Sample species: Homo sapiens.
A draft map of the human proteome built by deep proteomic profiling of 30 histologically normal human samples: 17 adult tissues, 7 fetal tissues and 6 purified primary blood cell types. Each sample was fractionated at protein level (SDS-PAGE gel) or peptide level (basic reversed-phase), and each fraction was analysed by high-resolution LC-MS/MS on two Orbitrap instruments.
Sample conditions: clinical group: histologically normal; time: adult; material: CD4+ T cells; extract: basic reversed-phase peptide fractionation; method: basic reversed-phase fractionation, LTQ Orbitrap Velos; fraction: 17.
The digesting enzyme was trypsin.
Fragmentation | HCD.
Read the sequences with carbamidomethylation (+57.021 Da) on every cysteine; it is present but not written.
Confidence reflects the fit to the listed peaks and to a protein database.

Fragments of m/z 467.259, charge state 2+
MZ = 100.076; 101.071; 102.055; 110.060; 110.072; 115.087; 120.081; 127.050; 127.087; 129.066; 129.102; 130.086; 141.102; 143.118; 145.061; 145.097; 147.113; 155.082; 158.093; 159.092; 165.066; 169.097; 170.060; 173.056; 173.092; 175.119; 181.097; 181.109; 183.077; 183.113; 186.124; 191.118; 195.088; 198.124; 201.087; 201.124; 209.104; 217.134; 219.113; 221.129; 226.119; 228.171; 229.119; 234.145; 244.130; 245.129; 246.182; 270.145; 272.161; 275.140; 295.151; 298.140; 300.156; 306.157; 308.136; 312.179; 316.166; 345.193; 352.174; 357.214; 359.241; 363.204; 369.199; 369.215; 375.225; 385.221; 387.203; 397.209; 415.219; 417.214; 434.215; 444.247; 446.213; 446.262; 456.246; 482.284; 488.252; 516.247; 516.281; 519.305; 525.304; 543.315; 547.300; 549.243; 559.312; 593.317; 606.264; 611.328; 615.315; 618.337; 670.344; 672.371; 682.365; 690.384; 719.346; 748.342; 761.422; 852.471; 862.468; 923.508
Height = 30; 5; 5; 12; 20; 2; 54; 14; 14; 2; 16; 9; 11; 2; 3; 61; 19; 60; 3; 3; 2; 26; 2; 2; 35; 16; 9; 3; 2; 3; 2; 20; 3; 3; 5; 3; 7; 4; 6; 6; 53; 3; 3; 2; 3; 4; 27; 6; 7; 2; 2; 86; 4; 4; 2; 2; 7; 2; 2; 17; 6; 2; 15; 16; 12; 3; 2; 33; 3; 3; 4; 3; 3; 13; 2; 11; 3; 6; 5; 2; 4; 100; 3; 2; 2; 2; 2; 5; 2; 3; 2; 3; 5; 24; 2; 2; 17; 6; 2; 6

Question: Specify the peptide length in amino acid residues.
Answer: Peptide length = 9 residues.

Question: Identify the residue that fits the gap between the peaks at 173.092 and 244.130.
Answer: The gap is 71.038, which matches alanine (A), residue mass 71.037.

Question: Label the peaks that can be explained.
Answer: 102.06 [imm E]; 120.08 [imm F]; 129.10 [y1-H2O]; 130.09 [y1-NH3]; 141.10 [int(PA-CO)]; 145.10 [a2]; 147.11 [y1]; 155.08 [b2-H2O]; 169.10 [int(PA)]; 173.09 [b2]; 183.08 [int(AE-H2O)]; 191.12 [int(AF-CO)]; 201.09 [int(AE)]; 201.12 [int(EV-CO)]; 217.13 [int(FP-CO)]; 219.11 [int(AF)]; 226.12 [b3-H2O]; 228.17 [y2-H2O]; 229.12 [int(EV)]; 244.13 [b3]; 245.13 [int(FP)]; 246.18 [y2]; 272.16 [y5++]; 298.14 [int(PAE)]; 300.16 [int(AEV)]; 316.17 [int(AFP)]; 357.21 [y3-H2O]; 375.23 [y3]; 387.20 [int(AFPA)]; 397.21 [int(PAEV)]; 417.21 [int(TAFP)]; 446.26 [y4]; 488.25 [b5]; 525.30 [y5-H2O]; 543.32 [y5]; 672.37 [y6-H2O]; 690.38 [y6]; 761.42 [y7]; 862.47 [y8]

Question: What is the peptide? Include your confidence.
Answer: ATAFPAEVK (99%)

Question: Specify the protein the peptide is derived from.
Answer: Dedicator of cytokinesis protein 11 (DOCK11, Q5JSL3), residues 1566 to 1574.

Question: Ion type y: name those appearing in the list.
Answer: y1, y2, y3, y4, y5, y6, y7 and y8.

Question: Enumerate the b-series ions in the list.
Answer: b2, b3 and b5.

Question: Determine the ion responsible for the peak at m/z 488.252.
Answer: The ion observed at m/z 488.252 is b5. It represents the first 5 residues (ATAFP), charge 1+.